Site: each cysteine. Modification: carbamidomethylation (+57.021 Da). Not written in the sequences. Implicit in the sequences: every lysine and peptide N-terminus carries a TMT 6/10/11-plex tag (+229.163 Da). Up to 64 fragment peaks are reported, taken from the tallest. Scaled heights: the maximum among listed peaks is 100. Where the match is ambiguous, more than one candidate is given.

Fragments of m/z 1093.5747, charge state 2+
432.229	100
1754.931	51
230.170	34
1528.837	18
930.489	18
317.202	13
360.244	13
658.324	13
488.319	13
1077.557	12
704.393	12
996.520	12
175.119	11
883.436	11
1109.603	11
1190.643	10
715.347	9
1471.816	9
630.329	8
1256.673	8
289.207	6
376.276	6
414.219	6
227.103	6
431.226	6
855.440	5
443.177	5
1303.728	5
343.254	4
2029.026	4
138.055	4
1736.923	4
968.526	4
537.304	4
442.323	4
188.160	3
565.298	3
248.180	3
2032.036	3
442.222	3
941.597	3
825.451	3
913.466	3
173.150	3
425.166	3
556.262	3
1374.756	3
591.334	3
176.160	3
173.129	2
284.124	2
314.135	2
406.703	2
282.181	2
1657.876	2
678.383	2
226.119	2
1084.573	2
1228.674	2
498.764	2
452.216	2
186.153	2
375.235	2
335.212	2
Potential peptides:
1) SDPEGPALLFPESELSIR 90%
Monoisotopic mass: 2185.1470 Da
Precursor mass error: -5.5 ppm
Share of listed intensity explained: 84%
Backbone bonds with an ion: 14 of 17
Protein match: Zinc transporter ZIP11 (SLC39A11, Q8N1S5)
Protein positions: 125-142
Organism: Homo sapiens
Neutral mass: 2185.135 Da
What each peak is: y1 (175.12); internal-GPA (226.12); internal-PE (227.10); whole tag (230.17); internal-PAL (282.18); internal-PEG (284.12); a1 (289.21); internal-PES (314.14); b1 (317.20); y3 (375.24); b2-H2O (414.22); b2 (432.23); internal-PESE (443.18); internal-PEGPA (452.22); y4 (488.32); internal-PESEL (556.26); internal-PEGPAL (565.30); a4 (630.33); b4 (658.32); y6 (704.39); b5 (715.35); a7 (855.44); b7 (883.44); y8-NH3 (913.47); y8 (930.49); a8 (968.53); b8 (996.52); y9 (1077.56); precursor-H2O++ (1084.57); b9 (1109.60); y10 (1190.64); a10 (1228.67); b10 (1256.67); y11 (1303.73); y12 (1374.76); y13 (1471.82); y14 (1528.84); y15 (1657.88); y16-H2O (1736.92); y16 (1754.93)

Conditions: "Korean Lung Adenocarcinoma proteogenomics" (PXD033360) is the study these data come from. The sample material stems from Homo sapiens. Experimental condition: material: lung tissue; clinical group: never-smoker lung adenocarcinoma without EGFR or ALK alteration; extract: tryptic peptides, high-pH reversed-phase fraction, global proteome; fraction: 1. Proteins were subjected to digestion with trypsin. Which instrument and fragmentation? Q Exactive and HCD.